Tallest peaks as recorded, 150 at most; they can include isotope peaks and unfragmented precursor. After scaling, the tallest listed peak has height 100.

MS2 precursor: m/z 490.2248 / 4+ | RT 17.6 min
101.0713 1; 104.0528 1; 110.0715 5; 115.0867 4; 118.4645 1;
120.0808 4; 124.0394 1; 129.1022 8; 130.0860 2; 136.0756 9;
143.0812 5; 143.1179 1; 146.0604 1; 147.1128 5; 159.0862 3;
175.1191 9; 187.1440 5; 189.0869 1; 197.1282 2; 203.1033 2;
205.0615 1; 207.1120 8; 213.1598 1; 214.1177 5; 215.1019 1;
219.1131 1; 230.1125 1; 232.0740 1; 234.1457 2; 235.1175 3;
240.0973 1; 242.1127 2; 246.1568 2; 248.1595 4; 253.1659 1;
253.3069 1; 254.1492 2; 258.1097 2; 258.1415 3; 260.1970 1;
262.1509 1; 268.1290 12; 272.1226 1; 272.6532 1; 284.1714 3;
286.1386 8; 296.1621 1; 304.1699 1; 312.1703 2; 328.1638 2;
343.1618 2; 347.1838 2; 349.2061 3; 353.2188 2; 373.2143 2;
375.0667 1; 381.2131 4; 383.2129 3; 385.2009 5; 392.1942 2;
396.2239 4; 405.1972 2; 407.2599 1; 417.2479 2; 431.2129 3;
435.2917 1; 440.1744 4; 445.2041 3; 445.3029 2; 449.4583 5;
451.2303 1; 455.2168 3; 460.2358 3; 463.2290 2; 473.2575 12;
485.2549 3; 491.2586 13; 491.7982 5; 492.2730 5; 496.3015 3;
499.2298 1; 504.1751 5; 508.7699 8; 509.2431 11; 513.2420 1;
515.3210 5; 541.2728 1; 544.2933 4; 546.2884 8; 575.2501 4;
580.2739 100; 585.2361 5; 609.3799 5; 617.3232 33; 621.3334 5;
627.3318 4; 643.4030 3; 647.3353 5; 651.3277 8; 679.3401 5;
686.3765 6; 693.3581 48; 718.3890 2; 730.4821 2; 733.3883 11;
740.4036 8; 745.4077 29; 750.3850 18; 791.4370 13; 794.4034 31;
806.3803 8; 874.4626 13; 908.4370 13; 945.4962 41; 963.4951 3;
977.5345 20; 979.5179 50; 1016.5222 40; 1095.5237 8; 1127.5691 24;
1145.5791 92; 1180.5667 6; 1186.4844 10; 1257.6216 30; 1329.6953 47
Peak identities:
147.1128 y1 +K
284.1714 y2 +H
431.2129 y3 +M[Oxidation]
544.2933 y4 +L
272.6532 y4++
197.1282 b2 +VP
254.1492 b3 +G
129.1022 y1-H2O
130.0860 y1-NH3
328.1638 y5-H2O++
1095.5237 y9-CH4SO
585.2361 b6-H2O
104.0528 M immonium
110.0715 H immonium
136.0756 Y immonium
Candidates, best first:
1. VPGM[Oxidation]SDVPHAYDELM[Oxidation]HK, probability 90%
Monoisotopic mass: 1956.8710 Da | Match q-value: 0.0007 | Protein: Uncharacterized protein (CHLRE_12g499800v5, A0A2K3D3A4) | Position in protein: 68-84 | Protein's organism: Chlamydomonas reinhardtii | Stretches of unproven order: V1-P2, M4-E13

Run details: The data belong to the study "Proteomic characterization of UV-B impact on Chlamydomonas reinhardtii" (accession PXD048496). The sample was sourced from Chlamydomonas reinhardtii. Recorded for this sample: material: cells, membrane-enriched pellet; treatment: control (UV-B blocked); time: 16 h; medium: High Salt Medium. Proteins were subjected to digestion with trypsin. Measured on Q Exactive HF.